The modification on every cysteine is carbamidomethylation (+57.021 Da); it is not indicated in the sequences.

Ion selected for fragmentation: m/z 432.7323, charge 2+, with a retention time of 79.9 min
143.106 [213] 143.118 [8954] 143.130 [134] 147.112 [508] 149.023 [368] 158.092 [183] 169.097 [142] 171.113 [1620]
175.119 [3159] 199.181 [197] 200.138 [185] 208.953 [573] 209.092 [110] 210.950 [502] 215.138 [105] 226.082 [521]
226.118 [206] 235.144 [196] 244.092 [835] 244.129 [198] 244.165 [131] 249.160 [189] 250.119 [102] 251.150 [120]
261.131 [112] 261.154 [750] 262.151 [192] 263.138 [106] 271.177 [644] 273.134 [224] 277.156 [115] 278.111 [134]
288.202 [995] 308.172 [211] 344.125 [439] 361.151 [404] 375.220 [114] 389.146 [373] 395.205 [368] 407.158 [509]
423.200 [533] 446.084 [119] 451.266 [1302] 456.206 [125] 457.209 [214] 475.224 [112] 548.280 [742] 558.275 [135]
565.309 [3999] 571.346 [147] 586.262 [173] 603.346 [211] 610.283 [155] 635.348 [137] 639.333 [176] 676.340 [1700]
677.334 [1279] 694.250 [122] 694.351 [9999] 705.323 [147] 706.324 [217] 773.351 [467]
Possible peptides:
1) GIENYLR (confidence 0.99)
PTMs: none; Molecular formula: C38H61N11O12; Matched intensity: 76%; Bond coverage: 5 of 6; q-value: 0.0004; Source protein: PNPLA domain-containing protein (B9G79_00310, A0A1Z3N3R1); Taxon: Bdellovibrio bacteriovorus
Annotation:
143.106 [213][unassigned] 143.118 [8954][a2] 143.130 [134][unassigned] 147.112 [508][unassigned] 149.023 [368][unassigned] 158.092 [183][y1-NH3] 169.097 [142][unassigned] 171.113 [1620][b2]
175.119 [3159][y1] 199.181 [197][unassigned] 200.138 [185][unassigned] 208.953 [573][unassigned] 209.092 [110][unassigned] 210.950 [502][unassigned] 215.138 [105][unassigned] 226.082 [521][int. EN-H2O]
226.118 [206][unassigned] 235.144 [196][unassigned] 244.092 [835][int. EN] 244.129 [198][unassigned] 244.165 [131][unassigned] 249.160 [189][int. YL-CO] 250.119 [102][int. NY-CO] 251.150 [120][unassigned]
261.131 [112][unassigned] 261.154 [750][unassigned] 262.151 [192][unassigned] 263.138 [106][unassigned] 271.177 [644][y2-NH3] 273.134 [224][unassigned] 277.156 [115][int. YL] 278.111 [134][int. NY]
288.202 [995][y2] 308.172 [211][unassigned] 344.125 [439][unassigned] 361.151 [404][unassigned] 375.220 [114][unassigned] 389.146 [373][int. ENY-H2O] 395.205 [368][unassigned] 407.158 [509][int. ENY]
423.200 [533][unassigned] 446.084 [119][unassigned] 451.266 [1302][y3] 456.206 [125][unassigned] 457.209 [214][unassigned] 475.224 [112][unassigned] 548.280 [742][y4-NH3] 558.275 [135][unassigned]
565.309 [3999][y4] 571.346 [147][unassigned] 586.262 [173][unassigned] 603.346 [211][unassigned] 610.283 [155][unassigned] 635.348 [137][unassigned] 639.333 [176][unassigned] 676.340 [1700][y5-H2O]
677.334 [1279][unassigned] 694.250 [122][unassigned] 694.351 [9999][y5] 705.323 [147][unassigned] 706.324 [217][unassigned] 773.351 [467][unassigned]

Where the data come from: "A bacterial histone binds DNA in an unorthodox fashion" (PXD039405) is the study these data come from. Recorded for this sample: organism: Bdellovibrio bacteriovorus; material: cells; extract: whole cell extract; method: Q Exactive, HCD, 120 min gradient. Proteolysis was carried out with trypsin. Peptides were fragmented with HCD.